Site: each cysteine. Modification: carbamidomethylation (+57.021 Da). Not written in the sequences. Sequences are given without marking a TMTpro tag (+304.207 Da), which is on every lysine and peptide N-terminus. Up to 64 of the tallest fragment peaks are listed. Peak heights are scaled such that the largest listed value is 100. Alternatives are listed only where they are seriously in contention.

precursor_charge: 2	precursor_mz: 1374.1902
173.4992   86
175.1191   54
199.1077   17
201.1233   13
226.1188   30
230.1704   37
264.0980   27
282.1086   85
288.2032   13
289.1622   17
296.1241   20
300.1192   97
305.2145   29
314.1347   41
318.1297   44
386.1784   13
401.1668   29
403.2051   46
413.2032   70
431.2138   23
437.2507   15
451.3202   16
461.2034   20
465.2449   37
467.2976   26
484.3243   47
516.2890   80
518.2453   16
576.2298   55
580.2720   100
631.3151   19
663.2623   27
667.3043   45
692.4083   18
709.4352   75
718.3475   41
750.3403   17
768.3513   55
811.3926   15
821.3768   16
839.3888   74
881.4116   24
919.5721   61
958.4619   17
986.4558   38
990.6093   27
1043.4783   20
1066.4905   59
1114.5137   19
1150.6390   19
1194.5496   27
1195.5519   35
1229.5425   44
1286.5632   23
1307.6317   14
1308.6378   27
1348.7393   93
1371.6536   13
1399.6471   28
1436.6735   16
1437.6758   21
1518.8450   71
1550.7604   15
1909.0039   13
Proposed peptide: CDSTAFGADGLPTCAPLPQPVLR
P(correct): 0.99
Not ruled out: -
Mods: only the fixed ones
Elemental formula: C113[13C]7H192N30[15N]2O37S2
Calculated mass: 2746.3743 Da
Intensity explained: 50%
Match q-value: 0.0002
Protein match: RCG46046 (Astn1, A6ID38)
Position in protein: 1013-1035
Taxon: Rattus norvegicus
Precursor neutral mass: 2746.366 Da
Residues whose order the peaks leave open: P12-T13, P16-L17, P18-Q19, P20-V21
Peaks accounted for: 175.1191 (y1); 199.1077 (internal PT); 226.1188 (internal PQ); 288.2032 (y2); 305.2145 (cleaved tag); 437.2507 (a1); 465.2449 (b1); 467.2976 (y4-NH3); 484.3243 (y4); 580.2720 (b2); 667.3043 (b3); 692.4083 (y6-NH3); 709.4352 (y6); 750.3403 (b4-H2O); 768.3513 (b4); 811.3926 (a5); 821.3768 (b5-H2O); 839.3888 (b5); 919.5721 (y8); 958.4619 (a6); 986.4558 (b6); 990.6093 (y9); 1043.4783 (b7); 1114.5137 (b8); 1150.6390 (y10); 1229.5425 (b9); 1286.5632 (b10); 1348.7393 (y12); 1371.6536 (a11); 1399.6471 (b11); 1518.8450 (y14); 1909.0039 (y18)

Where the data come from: The origin of the sample is Rattus norvegicus. Sample details: material: whole brain. Digestion protease: trypsin. Mass spectrometer Orbitrap Fusion, fragmentation HCD.